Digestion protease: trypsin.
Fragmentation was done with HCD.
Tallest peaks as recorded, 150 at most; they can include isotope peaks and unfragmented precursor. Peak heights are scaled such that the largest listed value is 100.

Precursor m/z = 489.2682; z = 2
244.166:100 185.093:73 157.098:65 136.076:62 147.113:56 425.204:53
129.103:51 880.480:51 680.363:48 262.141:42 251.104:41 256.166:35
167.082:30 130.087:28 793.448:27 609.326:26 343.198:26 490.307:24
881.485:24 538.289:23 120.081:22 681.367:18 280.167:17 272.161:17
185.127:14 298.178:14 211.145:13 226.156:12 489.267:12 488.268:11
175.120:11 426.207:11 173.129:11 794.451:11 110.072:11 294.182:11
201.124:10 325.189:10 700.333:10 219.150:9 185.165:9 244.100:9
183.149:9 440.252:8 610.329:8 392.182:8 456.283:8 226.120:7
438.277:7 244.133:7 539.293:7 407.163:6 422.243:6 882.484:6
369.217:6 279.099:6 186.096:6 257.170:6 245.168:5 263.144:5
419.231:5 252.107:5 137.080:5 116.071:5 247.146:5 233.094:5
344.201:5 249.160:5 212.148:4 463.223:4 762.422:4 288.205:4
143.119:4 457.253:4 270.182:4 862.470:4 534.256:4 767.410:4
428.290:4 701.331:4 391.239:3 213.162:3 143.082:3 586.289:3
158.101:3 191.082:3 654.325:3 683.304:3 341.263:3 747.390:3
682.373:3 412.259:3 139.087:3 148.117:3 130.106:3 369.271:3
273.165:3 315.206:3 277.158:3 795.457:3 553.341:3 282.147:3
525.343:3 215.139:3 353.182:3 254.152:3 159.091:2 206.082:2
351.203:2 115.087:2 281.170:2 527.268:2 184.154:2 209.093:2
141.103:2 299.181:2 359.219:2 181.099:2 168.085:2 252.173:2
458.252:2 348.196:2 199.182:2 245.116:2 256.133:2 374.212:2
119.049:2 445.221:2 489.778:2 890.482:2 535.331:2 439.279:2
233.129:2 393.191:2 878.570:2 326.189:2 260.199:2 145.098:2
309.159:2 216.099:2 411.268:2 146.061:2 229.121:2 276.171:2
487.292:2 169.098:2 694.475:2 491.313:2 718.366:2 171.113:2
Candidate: PSIAALYDK 0.99
Elemental formula: C45H72N10O14 | Monoisotopic mass: 976.5229 Da | Error: -1.1 ppm | Explained intensity: 68%
Ion assignments:
185.09 b2+
157.10 a2+
136.08 Imm-Y
147.11 y1+
425.20 y3+
129.10 y1-H2O+
880.48 y8+
680.36 y6+
262.14 y2+
251.10 int YD-CO
256.17 int IAA
167.08 b2-H2O+
130.09 y1-NH3+
793.45 y7+
609.33 y5+
343.20 int SIAA
881.49 y8+ isotope
538.29 y4+
681.37 y6+ isotope
280.17 b3-H2O+
272.16 int SIA
298.18 b3+
489.27 parent++
426.21 y3+ isotope
173.13 int SI-CO
794.45 y7+ isotope
201.12 int SI
440.25 b5+
610.33 y5+ isotope
392.18 int LYD
244.13 y2-H2O+
539.29 y4+ isotope
422.24 b5-H2O+
882.48 y8+ 2nd isotope
369.22 b4+
279.10 int YD
186.10 b2+ isotope
257.17 int IAA isotope
263.14 y2+ isotope
419.23 int AALY
252.11 int YD-CO isotope
137.08 Imm-Y isotope
344.20 int SIAA isotope
249.16 int LY-CO
463.22 int ALYD
270.18 a3+
862.47 y8-H2O+
143.08 int AA
158.10 a2+ isotope
682.37 y6+ 2nd isotope
412.26 a5+
148.12 y1+ isotope
130.11 y1-H2O+ isotope
273.17 int SIA isotope
277.16 int LY
795.46 y7+ 2nd isotope
553.34 b6+
525.34 a6+
254.15 int SIA-H2O
351.20 b4-H2O+
115.09 int AA-CO
281.17 b3-H2O+ isotope
299.18 b3+ isotope
168.09 b2-H2O+ isotope
348.20 int ALY
245.12 y2-NH3+
535.33 b6-H2O+